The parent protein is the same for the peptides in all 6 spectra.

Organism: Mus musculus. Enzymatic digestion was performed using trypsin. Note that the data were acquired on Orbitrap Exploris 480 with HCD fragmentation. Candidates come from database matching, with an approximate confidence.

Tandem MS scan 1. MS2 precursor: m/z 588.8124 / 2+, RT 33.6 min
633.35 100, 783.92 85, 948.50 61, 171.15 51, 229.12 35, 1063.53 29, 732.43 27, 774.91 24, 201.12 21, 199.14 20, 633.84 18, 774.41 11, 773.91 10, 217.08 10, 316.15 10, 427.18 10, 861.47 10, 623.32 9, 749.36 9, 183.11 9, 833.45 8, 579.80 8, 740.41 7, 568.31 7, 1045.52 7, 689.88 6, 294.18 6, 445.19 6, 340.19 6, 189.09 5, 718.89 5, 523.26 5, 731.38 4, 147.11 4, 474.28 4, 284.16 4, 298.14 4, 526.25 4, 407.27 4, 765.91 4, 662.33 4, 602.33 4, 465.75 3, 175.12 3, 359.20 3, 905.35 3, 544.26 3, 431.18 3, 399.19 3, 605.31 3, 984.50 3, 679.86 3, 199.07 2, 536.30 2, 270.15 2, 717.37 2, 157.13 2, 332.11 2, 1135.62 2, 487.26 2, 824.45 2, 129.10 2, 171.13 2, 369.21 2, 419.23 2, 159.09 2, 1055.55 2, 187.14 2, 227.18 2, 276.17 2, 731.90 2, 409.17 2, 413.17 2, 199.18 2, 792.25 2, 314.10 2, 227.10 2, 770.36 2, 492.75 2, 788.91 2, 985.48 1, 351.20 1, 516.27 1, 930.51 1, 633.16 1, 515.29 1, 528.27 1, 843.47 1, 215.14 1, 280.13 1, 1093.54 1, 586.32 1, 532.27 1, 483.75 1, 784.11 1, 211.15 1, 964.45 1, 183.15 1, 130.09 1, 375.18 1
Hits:
1. LDSEVPEIFK	near certain
What each peak is:
  948.50 y8
  229.12 b2
  1063.53 y9
  732.43 y6
  201.12 a2
  217.08 SE internal
  316.15 b3
  427.18 b4-H2O
  861.47 y7
  579.80 precursor-H2O++
  1045.52 y9-H2O
  294.18 y2
  445.19 b4
  340.19 PEI internal
  189.09 SE-CO internal
  523.26 y9-H2O++
  147.11 y1
  298.14 b3-H2O
  526.25 b5-H2O
  407.27 y3
  465.75 y8-H2O++
  544.26 b5
  431.18 DSEV internal
  199.07 SE-H2O internal
  332.11 DSE internal
  129.10 y1-H2O
  276.17 y2-H2O
  314.10 DSE-H2O internal
  227.10 PE internal
  770.36 b7
  843.47 y7-H2O
  532.27 y9++
  130.09 y1-NH3

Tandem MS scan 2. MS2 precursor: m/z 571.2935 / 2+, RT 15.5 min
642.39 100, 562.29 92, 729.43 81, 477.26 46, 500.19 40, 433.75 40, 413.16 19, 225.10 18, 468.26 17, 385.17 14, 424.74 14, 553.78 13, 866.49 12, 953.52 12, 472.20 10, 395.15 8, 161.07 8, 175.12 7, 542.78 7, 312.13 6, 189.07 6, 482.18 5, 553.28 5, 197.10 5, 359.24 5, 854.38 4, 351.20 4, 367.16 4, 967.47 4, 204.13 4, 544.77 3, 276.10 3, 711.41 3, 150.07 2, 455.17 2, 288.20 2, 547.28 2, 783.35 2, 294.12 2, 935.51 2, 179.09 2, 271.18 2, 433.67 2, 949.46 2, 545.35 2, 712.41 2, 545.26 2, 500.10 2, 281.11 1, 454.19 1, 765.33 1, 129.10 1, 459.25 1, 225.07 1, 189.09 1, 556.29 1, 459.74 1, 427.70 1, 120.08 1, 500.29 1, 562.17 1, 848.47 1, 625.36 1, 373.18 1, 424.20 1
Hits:
1. GMSHSPSVALR	near certain
What each peak is:
  642.39 y6
  562.29 precursor-H2O++
  729.43 y7
  477.26 y9++
  500.19 b5
  433.75 y8++
  413.16 b4
  225.10 SH internal
  468.26 y9-H2O++
  385.17 a4
  424.74 y8-H2O++
  866.49 y8
  953.52 y9
  472.20 a5
  395.15 b4-H2O
  161.07 a2
  175.12 y1
  542.78 y10++
  312.13 SHS internal
  189.07 b2
  482.18 b5-H2O
  197.10 SH-CO internal
  359.24 y3
  854.38 b9
  967.47 b10
  276.10 b3
  711.41 y7-H2O
  288.20 y2
  783.35 b8
  294.12 SHS-H2O internal
  935.51 y9-H2O
  271.18 y2-NH3
  949.46 b10-H2O
  765.33 b8-H2O
  427.70 b9++
  848.47 y8-H2O
  625.36 y6-NH3

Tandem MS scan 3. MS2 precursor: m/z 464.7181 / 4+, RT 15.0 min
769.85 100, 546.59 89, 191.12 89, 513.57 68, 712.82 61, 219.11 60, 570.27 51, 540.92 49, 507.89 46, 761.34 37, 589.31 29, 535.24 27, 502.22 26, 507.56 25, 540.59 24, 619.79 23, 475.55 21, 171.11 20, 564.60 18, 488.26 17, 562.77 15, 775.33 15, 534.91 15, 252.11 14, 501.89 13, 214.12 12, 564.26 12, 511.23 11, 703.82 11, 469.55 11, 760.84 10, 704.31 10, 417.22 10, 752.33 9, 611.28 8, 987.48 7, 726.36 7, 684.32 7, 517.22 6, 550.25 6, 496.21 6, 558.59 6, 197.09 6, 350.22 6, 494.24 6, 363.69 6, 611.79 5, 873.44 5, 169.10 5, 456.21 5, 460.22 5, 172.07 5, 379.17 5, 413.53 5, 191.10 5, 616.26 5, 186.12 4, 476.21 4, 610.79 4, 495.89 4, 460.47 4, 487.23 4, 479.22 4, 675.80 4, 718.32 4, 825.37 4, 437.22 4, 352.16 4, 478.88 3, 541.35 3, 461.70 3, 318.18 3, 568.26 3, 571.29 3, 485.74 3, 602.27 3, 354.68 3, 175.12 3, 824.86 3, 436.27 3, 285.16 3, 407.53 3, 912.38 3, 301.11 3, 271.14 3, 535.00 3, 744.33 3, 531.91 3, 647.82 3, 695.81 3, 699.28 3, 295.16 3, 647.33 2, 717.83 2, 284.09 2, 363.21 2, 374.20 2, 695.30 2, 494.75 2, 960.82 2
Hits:
1. FAVNGENHNFHTANQR	near certain
What each peak is:
  769.85 y13++
  546.59 y14+++
  191.12 a2
  513.57 y13+++
  712.82 y12++
  219.11 b2
  570.27 y15+++
  761.34 y13-NH3++
  589.31 y5
  619.79 y10++
  475.55 y12+++
  171.11 AV internal
  488.26 y4
  562.77 y9++
  252.11 NH internal
  214.12 VN internal
  703.82 y12-H2O++
  760.84 y13-H2O++
  704.31 y12-NH3++
  417.22 y3
  611.28 y10-NH3++
  987.48 y8
  726.36 y6
  684.32 y11++
  494.24 y8++
  363.69 y6++
  873.44 y7
  460.22 precursor-H2O++++
  172.07 NG internal
  413.53 y10+++
  186.12 VN-CO internal
  610.79 y10-H2O++
  460.47 precursor-NH3++++
  675.80 b12-H2O++
  437.22 y7++
  318.18 b3
  571.29 y5-H2O
  485.74 y8-NH3++
  354.68 y6-H2O++
  175.12 y1
  285.16 AVN internal
  301.11 NGE internal
  271.14 VNG internal
  295.16 y5++

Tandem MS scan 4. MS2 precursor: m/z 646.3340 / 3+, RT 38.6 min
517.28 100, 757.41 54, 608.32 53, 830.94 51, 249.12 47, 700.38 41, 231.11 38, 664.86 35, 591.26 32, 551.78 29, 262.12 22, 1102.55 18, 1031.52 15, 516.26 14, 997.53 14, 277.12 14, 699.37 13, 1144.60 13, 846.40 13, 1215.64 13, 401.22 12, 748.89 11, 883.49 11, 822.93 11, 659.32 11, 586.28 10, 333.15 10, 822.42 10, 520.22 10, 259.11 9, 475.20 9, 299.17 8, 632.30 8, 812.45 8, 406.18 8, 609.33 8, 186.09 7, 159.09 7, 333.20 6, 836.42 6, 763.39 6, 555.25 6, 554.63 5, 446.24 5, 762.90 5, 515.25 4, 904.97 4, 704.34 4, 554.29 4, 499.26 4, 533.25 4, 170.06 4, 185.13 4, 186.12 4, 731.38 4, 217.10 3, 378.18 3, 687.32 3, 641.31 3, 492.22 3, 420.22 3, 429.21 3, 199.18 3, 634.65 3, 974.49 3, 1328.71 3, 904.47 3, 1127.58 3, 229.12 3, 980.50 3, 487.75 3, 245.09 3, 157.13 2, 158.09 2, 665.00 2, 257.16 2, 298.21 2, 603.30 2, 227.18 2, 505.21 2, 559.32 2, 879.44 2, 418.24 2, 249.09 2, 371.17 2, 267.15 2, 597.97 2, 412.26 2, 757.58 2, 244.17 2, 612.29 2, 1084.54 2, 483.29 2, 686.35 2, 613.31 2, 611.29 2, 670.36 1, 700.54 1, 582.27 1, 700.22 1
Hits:
1. EFFNAIIAGKDVDPSWK	near certain
What each peak is:
  517.28 y4
  757.41 y14++
  608.32 y11++
  830.94 y15++
  249.12 a2
  700.38 y13++
  664.86 y12++
  591.26 b5-H2O
  551.78 y10++
  262.12 FN internal
  1102.55 y10
  1031.52 y9
  516.26 y9++
  277.12 b2
  846.40 y7
  1215.64 y11
  748.89 y14-NH3++
  822.93 y15-NH3++ 13C
  822.42 y15-NH3++
  520.22 b4-H2O
  259.11 b2-H2O
  299.17 NAI internal
  632.30 y5
  406.18 b3-H2O
  186.09 NA internal
  159.09 imm. W
  446.24 FNAI internal
  904.97 y16++ 13C
  704.34 b6-H2O
  499.26 y4-H2O
  185.13 AI internal
  186.12 GK internal
  731.38 y6
  420.22 y3
  199.18 II-CO internal
  974.49 y8
  904.47 y16++
  487.75 y8++
  157.13 AI-CO internal
  158.09 NA-CO internal
  257.16 AGK internal
  298.21 AII internal
  227.18 II internal
  371.17 PSW internal
  412.26 NAII internal
  1084.54 y10-H2O

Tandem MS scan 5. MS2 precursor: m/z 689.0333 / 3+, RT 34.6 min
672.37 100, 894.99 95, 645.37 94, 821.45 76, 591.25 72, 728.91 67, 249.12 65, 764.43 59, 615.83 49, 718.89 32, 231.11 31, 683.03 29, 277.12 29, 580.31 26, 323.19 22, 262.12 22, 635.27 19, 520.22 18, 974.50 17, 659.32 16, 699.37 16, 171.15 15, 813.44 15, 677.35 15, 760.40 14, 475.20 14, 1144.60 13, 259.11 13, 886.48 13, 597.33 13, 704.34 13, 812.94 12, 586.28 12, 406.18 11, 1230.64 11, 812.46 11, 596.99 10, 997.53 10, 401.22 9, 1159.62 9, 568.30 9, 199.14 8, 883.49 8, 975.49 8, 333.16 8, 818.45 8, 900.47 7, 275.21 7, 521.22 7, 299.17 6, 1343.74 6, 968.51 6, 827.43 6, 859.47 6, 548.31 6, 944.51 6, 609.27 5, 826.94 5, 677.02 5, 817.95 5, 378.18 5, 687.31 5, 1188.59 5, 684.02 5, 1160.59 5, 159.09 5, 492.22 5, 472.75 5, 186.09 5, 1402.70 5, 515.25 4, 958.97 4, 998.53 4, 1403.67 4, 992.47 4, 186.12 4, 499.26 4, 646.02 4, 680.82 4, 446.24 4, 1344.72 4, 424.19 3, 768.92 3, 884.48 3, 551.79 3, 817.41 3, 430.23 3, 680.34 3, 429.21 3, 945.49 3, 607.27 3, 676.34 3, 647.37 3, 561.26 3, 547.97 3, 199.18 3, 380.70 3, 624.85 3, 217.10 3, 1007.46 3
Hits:
1. EFFNAIIAGKDVDPSWKK	near certain
What each peak is:
  672.37 y12++
  894.99 y16++
  645.37 y5
  821.45 y15++
  591.25 b5-H2O
  728.91 y13++
  249.12 a2
  764.43 y14++
  615.83 y11++
  683.03 precursor-H2O+++
  277.12 b2
  580.31 y10++
  323.19 y5++
  262.12 FN internal
  520.22 b4-H2O
  974.50 y8
  813.44 y15-NH3++ 13C
  760.40 y6
  259.11 b2-H2O
  886.48 y16-NH3++
  597.33 y16+++ 13C
  704.34 b6-H2O
  812.94 y15-NH3++
  406.18 b3-H2O
  1230.64 y11
  812.46 y15-H2O++
  596.99 y16+++
  1159.62 y10
  333.16 FNA internal
  275.21 y2
  299.17 NAI internal
  1343.74 y12
  968.51 y17++
  859.47 y7
  548.31 y15+++ 13C
  609.27 b5
  159.09 imm. W
  186.09 NA internal
  1402.70 b13-H2O
  1403.67 b13-NH3
  186.12 GK internal
  499.26 PSWK internal
  646.02 y17+++
  446.24 FNAI internal
  424.19 b3
  551.79 y9++
  430.23 y7++
  945.49 b9-H2O
  547.97 y15+++
  380.70 y6++

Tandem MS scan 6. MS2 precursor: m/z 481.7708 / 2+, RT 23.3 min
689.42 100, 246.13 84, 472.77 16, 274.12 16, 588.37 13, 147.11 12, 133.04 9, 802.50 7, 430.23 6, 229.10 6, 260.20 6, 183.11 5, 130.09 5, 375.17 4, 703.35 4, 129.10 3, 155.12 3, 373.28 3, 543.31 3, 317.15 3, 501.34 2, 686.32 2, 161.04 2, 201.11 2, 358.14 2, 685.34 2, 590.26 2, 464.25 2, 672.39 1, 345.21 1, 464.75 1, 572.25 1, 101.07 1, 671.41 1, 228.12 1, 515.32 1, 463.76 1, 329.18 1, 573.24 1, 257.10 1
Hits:
1. C(cam)ITSQLIK	near certain
What each peak is:
  689.42 y6
  246.13 a2
  472.77 precursor-H2O++
  274.12 b2
  588.37 y5
  147.11 y1
  133.04 a1
  802.50 y7
  430.23 ITSQ internal
  260.20 y2
  130.09 y1-NH3
  375.17 b3
  703.35 b6
  129.10 y1-H2O
  373.28 y3
  317.15 TSQ internal
  501.34 y4
  686.32 b6-NH3
  685.34 b6-H2O
  590.26 b5
  672.39 y6-NH3
  345.21 y6++
  572.25 b5-H2O
  101.07 imm. Q
  671.41 y6-H2O
  329.18 SQL internal
  573.24 b5-NH3

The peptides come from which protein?
Prospero homeobox protein 1 (Prox1, P48437).

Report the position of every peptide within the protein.
GMSHSPSVALR (175-185), FAVNGENHNFHTANQR (393-408), CITSQLIK (615-622), EFFNAIIAGKDVDPSWK (691-707), EFFNAIIAGKDVDPSWKK (691-708), LDSEVPEIFK (717-726).

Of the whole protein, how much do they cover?
9% of the protein: 63 of 737 residues.